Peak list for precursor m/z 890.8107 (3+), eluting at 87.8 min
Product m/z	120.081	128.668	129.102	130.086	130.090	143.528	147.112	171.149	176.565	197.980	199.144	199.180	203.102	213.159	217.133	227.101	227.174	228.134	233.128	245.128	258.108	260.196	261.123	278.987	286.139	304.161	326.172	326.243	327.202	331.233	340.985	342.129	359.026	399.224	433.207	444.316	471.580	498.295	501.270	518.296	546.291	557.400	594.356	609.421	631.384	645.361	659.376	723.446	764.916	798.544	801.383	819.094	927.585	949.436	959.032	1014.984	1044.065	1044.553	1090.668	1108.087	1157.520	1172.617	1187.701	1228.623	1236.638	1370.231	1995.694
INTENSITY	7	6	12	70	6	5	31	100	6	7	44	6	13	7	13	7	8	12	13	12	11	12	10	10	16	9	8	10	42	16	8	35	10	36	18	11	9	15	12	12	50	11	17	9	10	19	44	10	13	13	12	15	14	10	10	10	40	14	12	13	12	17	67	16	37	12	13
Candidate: VVQEQTGRPFPEDPYEQLLIAIK [99%]
PTMs: none; Chemical formula: C122H192N30O37; Theoretical neutral mass: 2669.4065 Da; Bond coverage: 13 of 22; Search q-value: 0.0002; From protein: Pyruvate, phosphate dikinase (THSYN_04510, A0A2K8U4G1); Order not fixed by the main ion series: T6-F10, P11-D13, P14-Y15, Q17-L18
Interpreted peaks: [(147.112, "y1+"), (260.196, "y2+"), (331.233, "y3+"), (444.316, "y4+"), (557.400, "y5+"), (798.544, "y7+"), (927.585, "y8+"), (1187.701, "y10+"), (594.356, "y10++"), (764.916, "y13++"), (1044.065, "y18++"), (1108.087, "y19++"), (1172.617, "y20++"), (1236.638, "y21++"), (199.144, "b2+"), (327.202, "b3+"), (129.102, "y1-H2O+"), (130.086, "y1-NH3+"), (171.149, "a2+"), (199.180, "int LL-CO"), (217.133, "int PF-CO"), (227.101, "int PE"), (227.174, "int LL"), (228.134, "int VQ"), (233.128, "int PY-CO"), (245.128, "int PF"), (258.108, "int QE"), (261.123, "int PY"), (342.129, "int PED"), (120.081, "Imm-F")]

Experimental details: Source species: Candidatus Thiodictyon syntrophicum str. Cad16. Experimental condition: strain: Cad16T; genome: GCA_002813775.1; material: cells from in situ dialysis bag culture; medium: autotrophic Pfennig's medium II; setting: Lake Cadagno chemocline, in situ. Enzyme used for proteolysis: trypsin. The measurements used Q Exactive as the mass spectrometer and HCD for fragmentation.